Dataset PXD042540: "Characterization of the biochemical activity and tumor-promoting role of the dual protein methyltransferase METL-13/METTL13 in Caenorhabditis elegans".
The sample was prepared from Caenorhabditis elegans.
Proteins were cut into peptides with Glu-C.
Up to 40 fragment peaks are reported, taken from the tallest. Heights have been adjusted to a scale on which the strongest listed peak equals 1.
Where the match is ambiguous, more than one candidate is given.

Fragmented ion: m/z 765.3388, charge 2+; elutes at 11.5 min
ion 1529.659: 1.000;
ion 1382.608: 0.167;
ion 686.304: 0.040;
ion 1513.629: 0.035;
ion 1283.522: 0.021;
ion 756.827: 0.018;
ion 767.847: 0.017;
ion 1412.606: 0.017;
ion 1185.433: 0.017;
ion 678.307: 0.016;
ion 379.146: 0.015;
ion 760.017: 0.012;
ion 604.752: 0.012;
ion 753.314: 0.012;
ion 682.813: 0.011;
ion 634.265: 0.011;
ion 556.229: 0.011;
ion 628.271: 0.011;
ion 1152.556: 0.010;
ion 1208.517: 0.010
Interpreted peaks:
1529.659 → prec
1382.608 → b13
686.304 → y12(2+)
1283.522 → b12
756.827 → prec-NH3(2+)
682.813 → b13-H2O(2+)
1208.517 → y11
Assignment: TGYGGGYNDRQNVE (strong, 85%)
Mods: none; Monoisotopic mass: 1528.6542 Da; Share of listed intensity explained: 87%; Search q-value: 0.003; Source protein: Zinc finger Ran-binding domain-containing protein 2 (CELE_Y25C1A.8, H2KYA0); Position in protein: 105-118; Protein's organism: Caenorhabditis elegans; Observed mass: 1528.663 Da; Cleavage: one end was not made by the enzyme; Order taken from the database: T1-G2, G4-N12